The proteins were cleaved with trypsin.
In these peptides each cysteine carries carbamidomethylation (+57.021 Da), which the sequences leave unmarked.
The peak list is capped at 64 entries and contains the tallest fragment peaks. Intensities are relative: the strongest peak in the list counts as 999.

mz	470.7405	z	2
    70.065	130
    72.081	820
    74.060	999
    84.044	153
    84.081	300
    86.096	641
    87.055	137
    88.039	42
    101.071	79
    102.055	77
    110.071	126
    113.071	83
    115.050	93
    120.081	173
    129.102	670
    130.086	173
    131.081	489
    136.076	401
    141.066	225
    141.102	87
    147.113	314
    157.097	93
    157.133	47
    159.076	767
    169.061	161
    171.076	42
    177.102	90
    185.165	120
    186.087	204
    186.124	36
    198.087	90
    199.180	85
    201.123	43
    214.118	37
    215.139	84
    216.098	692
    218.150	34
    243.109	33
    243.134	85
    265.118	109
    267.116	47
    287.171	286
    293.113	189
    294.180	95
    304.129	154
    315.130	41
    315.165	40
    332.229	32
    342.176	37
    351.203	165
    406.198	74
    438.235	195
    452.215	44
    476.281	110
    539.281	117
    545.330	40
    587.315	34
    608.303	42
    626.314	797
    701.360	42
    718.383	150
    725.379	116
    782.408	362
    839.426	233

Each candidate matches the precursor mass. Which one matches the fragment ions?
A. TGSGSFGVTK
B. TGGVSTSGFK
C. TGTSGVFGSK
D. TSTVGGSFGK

Option B. Ion matches (b and y): 4 for A, 12 for B, 5 for C and 4 for D.

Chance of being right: 99%
Marked peaks: {"74.060": "a1", "72.081": "imm(V)", "626.314": "y6", "159.076": "b2", "216.098": "b3", "129.102": "y1-18", "131.081": "a2", "782.408": "y8", "147.113": "y1", "84.081": "imm(K-17)", "287.171": "a4", "839.426": "y9", "141.066": "b2-18", "438.235": "y4", "120.081": "imm(F)", "130.086": "y1-17", "351.203": "y3", "87.055": "GG-28 internal", "539.281": "y5", "725.379": "y7", "294.180": "y2", "157.097": "GV internal", "115.050": "GG internal", "198.087": "b3-18", "608.303": "y6-18", "315.165": "b4", "214.118": "GGV internal"}